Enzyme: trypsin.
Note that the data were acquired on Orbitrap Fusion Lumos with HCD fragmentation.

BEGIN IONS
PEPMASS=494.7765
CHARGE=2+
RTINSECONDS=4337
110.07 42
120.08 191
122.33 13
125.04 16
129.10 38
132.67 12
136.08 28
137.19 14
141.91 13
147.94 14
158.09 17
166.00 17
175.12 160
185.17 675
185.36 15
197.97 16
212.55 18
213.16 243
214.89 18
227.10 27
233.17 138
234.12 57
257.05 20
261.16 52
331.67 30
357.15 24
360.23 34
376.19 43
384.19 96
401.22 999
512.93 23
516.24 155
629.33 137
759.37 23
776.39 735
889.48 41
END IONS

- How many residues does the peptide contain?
  The peptide has 8 residues.

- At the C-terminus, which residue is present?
  R, arginine.

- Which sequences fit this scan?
  VIFLDPER (high)

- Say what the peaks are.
  120.08,imm. F
158.09,y1-NH3
175.12,y1
185.17,a2
213.16,b2
227.10,int PE
233.17,int IF-CO
261.16,int IF
360.23,b3
376.19,int FLD
384.19,y3-NH3
401.22,y3
516.24,y4
629.33,y5
759.37,y6-NH3
776.39,y6
889.48,y7

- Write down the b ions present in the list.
  b2 and b3.

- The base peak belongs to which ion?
  The ion at m/z 401.22 is y3, corresponding to the last 3 residues (PER), charge 1+.

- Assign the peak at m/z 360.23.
  The ion b3 gives the peak at m/z 360.23; it corresponds to the first 3 residues (VIF), charge 1+.

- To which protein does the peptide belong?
  Vesicle-associated protein 4-2 (PVA42, Q8VYN2), residues 226 to 233 (not unique: other genes encoding it, 2).